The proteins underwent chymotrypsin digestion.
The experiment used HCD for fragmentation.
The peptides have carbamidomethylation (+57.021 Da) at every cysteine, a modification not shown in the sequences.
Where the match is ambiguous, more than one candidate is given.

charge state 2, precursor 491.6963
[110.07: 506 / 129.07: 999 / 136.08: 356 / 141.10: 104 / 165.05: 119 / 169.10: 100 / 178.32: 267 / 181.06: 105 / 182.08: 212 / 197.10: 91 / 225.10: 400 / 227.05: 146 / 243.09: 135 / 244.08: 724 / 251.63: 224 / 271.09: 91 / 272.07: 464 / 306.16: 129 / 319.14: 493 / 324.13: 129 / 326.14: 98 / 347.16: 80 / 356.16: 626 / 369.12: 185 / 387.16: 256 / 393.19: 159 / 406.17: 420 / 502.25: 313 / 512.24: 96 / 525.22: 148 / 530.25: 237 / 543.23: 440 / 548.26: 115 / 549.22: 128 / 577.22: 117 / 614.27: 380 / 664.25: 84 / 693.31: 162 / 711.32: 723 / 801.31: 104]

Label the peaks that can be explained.
110.07 (imm(H)), 136.08 (imm(Y)), 141.10 (int PA-CO), 169.10 (int PA), 182.08 (y1), 197.10 (int HS-CO), 225.10 (int HS), 244.08 (a2), 272.07 (b2), 306.16 (int PAH), 319.14 (y2), 347.16 (y6-H2O²⁺), 356.16 (y6²⁺), 369.12 (b3), 393.19 (int PAHS), 406.17 (y3), 525.22 (y4-H2O), 530.25 (int PAHSH), 543.23 (y4), 549.22 (a5), 577.22 (b5), 614.27 (y5), 664.25 (b6), 693.31 (y6-H2O), 711.32 (y6), 801.31 (b7)

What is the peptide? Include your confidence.
[-17.0265]-QCPAHSHY (99%)

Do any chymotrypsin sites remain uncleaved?
The peptide contains none.

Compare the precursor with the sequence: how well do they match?
m/z (calc) = 491.6954; error = +1.8 ppm.

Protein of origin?
IgGFc-binding protein (FCGBP, Q9Y6R7), residues 2336 to 2343.